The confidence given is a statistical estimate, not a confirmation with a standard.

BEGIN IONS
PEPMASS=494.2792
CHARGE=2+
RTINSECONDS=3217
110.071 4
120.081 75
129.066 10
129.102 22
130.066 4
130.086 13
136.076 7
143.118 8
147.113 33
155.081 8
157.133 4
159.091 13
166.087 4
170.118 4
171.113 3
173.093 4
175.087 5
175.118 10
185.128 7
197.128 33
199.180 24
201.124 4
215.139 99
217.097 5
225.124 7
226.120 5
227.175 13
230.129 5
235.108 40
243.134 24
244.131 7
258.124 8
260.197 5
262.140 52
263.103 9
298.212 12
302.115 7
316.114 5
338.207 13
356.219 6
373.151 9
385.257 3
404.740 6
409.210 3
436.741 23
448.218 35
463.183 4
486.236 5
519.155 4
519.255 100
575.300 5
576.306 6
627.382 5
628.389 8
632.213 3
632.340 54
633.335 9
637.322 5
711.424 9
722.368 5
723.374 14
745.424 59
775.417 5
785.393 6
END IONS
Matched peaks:
y1 +K: 147.11
y2 +D: 262.14
y3 +W: 448.22
y4 +A: 519.26
y5 +I: 632.34
y6 +L: 745.42
b2 +EI: 243.13
b3 +L: 356.22
y1-H2O: 129.10
y1-NH3: 130.09
y2-H2O: 244.13
b2-H2O: 225.12
b3-H2O: 338.21
a2: 215.14
internal IA-CO: 157.13
internal IA: 185.13
internal IL-CO: 199.18
internal IL: 227.18
internal AW-CO: 230.13
internal AW: 258.12
internal LIA: 298.21
internal WD: 302.12
internal AWD: 373.15
internal IAWD: 486.24
immonium W: 159.09
Best hit: EILIAWDK
Probability correct: 0.99
PTMs: none; Chemical formula: C47H74N10O13; Mass error: +0.2 ppm; Matched intensity: 63%; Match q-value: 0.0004; Protein match: TBC1 domain family member 4 (Tbc1d4, Q8BYJ6); Precursor neutral mass: 986.544 Da; Order taken from the database: E1-I2

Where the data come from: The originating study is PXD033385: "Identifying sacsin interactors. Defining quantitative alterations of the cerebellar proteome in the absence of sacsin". The study covers Homo sapiens and Mus musculus. Recorded for this sample: strain: C57BL/6; material: cerebellum; genotype: Sacs knockout; extract: whole tissue lysate (8 M urea); method: Orbitrap Exploris 480. Cleavage enzyme: trypsin. Fragmentation method: HCD.